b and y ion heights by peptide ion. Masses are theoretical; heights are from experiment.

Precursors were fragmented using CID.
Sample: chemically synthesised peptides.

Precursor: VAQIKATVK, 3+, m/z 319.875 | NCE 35
147.113	5	y1+
171.113	17	b2+
270.679	2	b5++
273.684	2	y5++
299.171	5	b3+
330.226	9	y6++
347.229	2	y3+
394.255	67	y7++
412.255	5	b4+
418.266	6	y4+
429.774	100	y8++
546.361	2	y5+

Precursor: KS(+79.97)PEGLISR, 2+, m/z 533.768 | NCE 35
175.119	3	y1+
244.663	1	y4++
262.151	7	y2+
296.101	30	b2+
375.235	8	y3+
386.222	4	y7++
469.721	2	y8++
488.319	2	y4+
522.196	7	b4+
545.341	18	y5+
674.383	2	y6+
692.302	3	b6+
771.436	100	y7+
805.386	6	b7+
892.418	1	b8+
938.434	10	y8+

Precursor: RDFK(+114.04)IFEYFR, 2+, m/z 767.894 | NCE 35
272.135	24	b2+
322.187	5	y2+
381.184	3	y5++
387.716	3	b5++
419.204	3	b3+
461.251	2	b6++
485.251	88	y3+
525.772	4	b7++
558.795	7	y7++
607.304	8	b8++
614.293	14	y4+
632.330	5	y8++
661.342	21	b4+
680.838	15	b9++
689.843	9	y9++
761.362	21	y5+
774.426	9	b5+
874.446	21	y6+
921.494	29	b6+
1050.537	100	b7+
1116.584	11	y7+
1213.600	25	b8+
1263.652	54	y8+
1360.668	45	b9+
1378.679	26	y9+

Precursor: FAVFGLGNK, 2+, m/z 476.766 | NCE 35
219.113	53	b2+
261.156	2	y2+
318.177	34	y3+
367.713	17	y7++
431.261	5	y4+
465.250	8	b4+
488.283	40	y5+
522.271	2	b5+
635.355	100	b6+
692.377	1	b7+
734.420	90	y7+
805.457	8	y8+
806.420	4	b8+